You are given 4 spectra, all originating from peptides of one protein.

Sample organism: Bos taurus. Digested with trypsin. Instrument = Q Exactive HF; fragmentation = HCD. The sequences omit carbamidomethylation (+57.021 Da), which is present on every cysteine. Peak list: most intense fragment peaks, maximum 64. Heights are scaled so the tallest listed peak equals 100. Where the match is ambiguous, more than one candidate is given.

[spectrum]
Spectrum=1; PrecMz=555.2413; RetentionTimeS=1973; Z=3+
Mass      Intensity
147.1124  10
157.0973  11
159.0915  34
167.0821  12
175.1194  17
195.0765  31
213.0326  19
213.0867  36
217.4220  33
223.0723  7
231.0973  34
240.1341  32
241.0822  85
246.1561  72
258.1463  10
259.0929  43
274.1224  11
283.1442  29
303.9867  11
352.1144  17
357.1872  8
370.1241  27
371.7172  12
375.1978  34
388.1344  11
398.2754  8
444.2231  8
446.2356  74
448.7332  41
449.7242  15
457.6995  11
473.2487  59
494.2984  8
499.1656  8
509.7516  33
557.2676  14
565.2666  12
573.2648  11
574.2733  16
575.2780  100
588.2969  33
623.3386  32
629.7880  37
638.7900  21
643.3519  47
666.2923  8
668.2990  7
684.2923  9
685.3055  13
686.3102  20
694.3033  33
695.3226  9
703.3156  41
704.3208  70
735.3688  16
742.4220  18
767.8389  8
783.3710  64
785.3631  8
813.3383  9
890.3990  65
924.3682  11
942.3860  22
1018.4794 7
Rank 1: EEEEEKWEEAEAR
Confidence: confident
Annotated peaks: imm(W) at 159.0915, y1 at 175.1194, a2 at 231.0973, internal EK-H2O at 240.1341, b2-H2O at 241.0822, y2 at 246.1561, internal EK at 258.1463, b2 at 259.0929, y3-H2O at 357.1872, b3-H2O at 370.1241, y3 at 375.1978, b3 at 388.1344, internal EKW at 444.2231, y4 at 446.2356, b4-H2O at 499.1656, y8²⁺ at 509.7516, y5-H2O at 557.2676, y9-H2O²⁺ at 565.2666, internal EEKW at 573.2648, y9²⁺ at 574.2733, y5 at 575.2780, y10-H2O²⁺ at 629.7880, y10²⁺ at 638.7900, y6-H2O at 686.3102, y11-H2O²⁺ at 694.3033, y11²⁺ at 703.3156, y6 at 704.3208, y12²⁺ at 767.8389, y7 at 890.3990, b7-H2O at 942.3860

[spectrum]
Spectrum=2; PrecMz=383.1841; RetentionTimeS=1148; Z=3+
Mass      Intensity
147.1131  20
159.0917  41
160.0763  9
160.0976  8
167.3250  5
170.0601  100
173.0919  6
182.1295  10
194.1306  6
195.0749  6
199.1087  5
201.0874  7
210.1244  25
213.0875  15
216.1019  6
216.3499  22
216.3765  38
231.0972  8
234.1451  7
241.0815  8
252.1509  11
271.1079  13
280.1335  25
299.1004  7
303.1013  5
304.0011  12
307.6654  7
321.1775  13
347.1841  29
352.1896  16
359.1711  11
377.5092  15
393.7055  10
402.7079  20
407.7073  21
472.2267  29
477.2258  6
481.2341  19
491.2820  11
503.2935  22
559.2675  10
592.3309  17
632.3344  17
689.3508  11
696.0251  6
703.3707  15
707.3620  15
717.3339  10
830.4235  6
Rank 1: WEEAEAREK
Confidence: confident
Annotated peaks: y1 at 147.1131, imm(W) at 159.0917, y4²⁺ at 252.1509, y5-H2O²⁺ at 307.6654, y6²⁺ at 352.1896, precursor-NH3³⁺ at 377.5092, y7-H2O²⁺ at 407.7073, y8-H2O²⁺ at 472.2267, y8²⁺ at 481.2341, y4 at 503.2935, y5 at 632.3344, y6 at 703.3707

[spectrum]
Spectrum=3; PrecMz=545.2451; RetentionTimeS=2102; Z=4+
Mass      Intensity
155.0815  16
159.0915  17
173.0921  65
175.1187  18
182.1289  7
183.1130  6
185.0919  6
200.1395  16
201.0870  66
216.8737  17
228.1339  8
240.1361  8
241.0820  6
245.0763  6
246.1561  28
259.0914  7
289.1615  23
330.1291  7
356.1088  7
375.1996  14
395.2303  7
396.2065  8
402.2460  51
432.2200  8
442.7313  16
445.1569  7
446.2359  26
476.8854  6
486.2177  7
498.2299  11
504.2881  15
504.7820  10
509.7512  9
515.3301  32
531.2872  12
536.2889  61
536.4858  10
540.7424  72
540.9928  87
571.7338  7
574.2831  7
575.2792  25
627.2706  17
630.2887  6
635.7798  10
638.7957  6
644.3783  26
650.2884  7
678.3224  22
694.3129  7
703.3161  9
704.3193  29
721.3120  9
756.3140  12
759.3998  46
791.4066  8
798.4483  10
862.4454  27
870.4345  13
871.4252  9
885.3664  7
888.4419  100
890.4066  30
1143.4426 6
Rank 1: QTEREEEEEKWEEAEAR
Confidence: confident
Annotated peaks: imm(W) at 159.0915, y1 at 175.1187, y2 at 246.1561, internal EEA at 330.1291, y3 at 375.1996, y4 at 446.2359, b4-NH3 at 498.2299, y8²⁺ at 509.7512, precursor-H2O⁴⁺ at 540.7424, precursor-NH3⁴⁺ at 540.9928, b9-H2O²⁺ at 571.7338, y5 at 575.2792, b5-NH3 at 627.2706, b10-H2O²⁺ at 635.7798, y10²⁺ at 638.7957, y15³⁺ at 650.2884, y11-H2O²⁺ at 694.3129, y11²⁺ at 703.3161, y6 at 704.3193, b6-NH3 at 756.3140, b7-NH3 at 885.3664, y7 at 890.4066, b9-NH3 at 1143.4426

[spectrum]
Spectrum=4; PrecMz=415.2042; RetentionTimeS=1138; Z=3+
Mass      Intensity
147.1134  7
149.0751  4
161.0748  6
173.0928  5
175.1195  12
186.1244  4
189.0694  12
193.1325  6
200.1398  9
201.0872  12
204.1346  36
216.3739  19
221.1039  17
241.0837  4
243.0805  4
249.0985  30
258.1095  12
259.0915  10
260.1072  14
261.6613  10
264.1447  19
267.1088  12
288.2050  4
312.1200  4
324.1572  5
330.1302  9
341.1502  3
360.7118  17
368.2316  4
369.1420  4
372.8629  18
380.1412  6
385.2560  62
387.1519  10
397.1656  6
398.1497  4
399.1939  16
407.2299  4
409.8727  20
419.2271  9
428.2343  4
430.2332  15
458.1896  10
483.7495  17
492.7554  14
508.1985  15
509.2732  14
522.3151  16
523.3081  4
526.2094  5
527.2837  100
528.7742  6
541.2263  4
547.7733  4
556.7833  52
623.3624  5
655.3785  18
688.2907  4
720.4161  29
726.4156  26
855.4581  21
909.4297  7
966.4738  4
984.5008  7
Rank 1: MGAEEAKPPEGK
Confidence: confident
Annotated peaks: y1 at 147.1134, a2 at 161.0748, internal AE-CO at 173.0928, y2-H2O at 186.1244, b2 at 189.0694, internal AK at 200.1398, internal AE at 201.0872, y2 at 204.1346, internal EE-H2O at 241.0837, internal GAE at 258.1095, internal EE at 259.0915, b3 at 260.1072, y5²⁺ at 264.1447, internal AEE-H2O at 312.1200, internal PPE at 324.1572, internal AEE at 330.1302, internal GAEE at 387.1519, y8-H2O²⁺ at 419.2271, y8²⁺ at 428.2343, y4 at 430.2332, y9-H2O²⁺ at 483.7495, y9²⁺ at 492.7554, y5-H2O at 509.2732, y5 at 527.2837, y11-H2O²⁺ at 547.7733, y11²⁺ at 556.7833, y6 at 655.3785, y7 at 726.4156, y8 at 855.4581, y9 at 984.5008

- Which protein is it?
  Chromogranin-A (CHGA, P05059).

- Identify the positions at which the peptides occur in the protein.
  QTEREEEEEKWEEAEAR (221-237), EEEEEKWEEAEAR (225-237), WEEAEAREK (231-239), MGAEEAKPPEGK (278-289).

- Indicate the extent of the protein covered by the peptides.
  They account for 31 of the protein's 449 residues (7%).